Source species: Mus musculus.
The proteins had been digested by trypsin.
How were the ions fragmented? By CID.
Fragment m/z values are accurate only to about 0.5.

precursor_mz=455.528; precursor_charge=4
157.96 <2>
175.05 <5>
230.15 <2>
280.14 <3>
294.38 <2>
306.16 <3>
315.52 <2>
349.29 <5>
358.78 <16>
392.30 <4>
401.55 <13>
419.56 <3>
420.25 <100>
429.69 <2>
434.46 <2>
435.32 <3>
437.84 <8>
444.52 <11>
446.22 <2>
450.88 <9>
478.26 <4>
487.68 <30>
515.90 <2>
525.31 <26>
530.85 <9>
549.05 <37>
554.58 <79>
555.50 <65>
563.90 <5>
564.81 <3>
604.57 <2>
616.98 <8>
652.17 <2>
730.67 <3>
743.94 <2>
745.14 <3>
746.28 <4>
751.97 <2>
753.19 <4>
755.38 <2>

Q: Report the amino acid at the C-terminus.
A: R, that is, arginine.

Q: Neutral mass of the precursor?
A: The m/z less the proton mass (1.00728), all multiplied by 4, is 1818.083 Da.

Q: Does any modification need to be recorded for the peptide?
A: Yes. What should be reported: a TMT 6/10/11-plex tag on the N-terminus, a TMT 6/10/11-plex tag on K1 and a TMT 6/10/11-plex tag on K2.

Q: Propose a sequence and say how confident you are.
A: (tmt)-K(tmt)K(tmt)EEEELAR
How sure: 0.98
Alternative assignments: none in contention

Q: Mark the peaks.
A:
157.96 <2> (y(1)-NH3)
175.05 <5> (y(1))
230.15 <2> (none)
280.14 <3> (none)
294.38 <2> (none)
306.16 <3> (none)
315.52 <2> (none)
349.29 <5> (none)
358.78 <16> (none)
392.30 <4> (none)
401.55 <13> (b(4) 3+)
419.56 <3> (none)
420.25 <100> (none)
429.69 <2> (none)
434.46 <2> (none)
435.32 <3> (none)
437.84 <8> (y(7) 2+)
444.52 <11> (b(5) 3+)
446.22 <2> (none)
450.88 <9> (precursor-H2O 4+)
478.26 <4> (none)
487.68 <30> (b(6) 3+)
515.90 <2> (none)
525.31 <26> (b(7) 3+)
530.85 <9> (none)
549.05 <37> (b(8) 3+)
554.58 <79> (none)
555.50 <65> (none)
563.90 <5> (none)
564.81 <3> (none)
604.57 <2> (none)
616.98 <8> (y(8) 2+ or y(5))
652.17 <2> (none)
730.67 <3> (b(6) 2+)
743.94 <2> (none)
745.14 <3> (none)
746.28 <4> (y(6))
751.97 <2> (none)
753.19 <4> (none)
755.38 <2> (none)

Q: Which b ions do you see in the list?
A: b4, b5, b6, b7 and b8.

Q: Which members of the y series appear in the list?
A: y1, y6 and y7.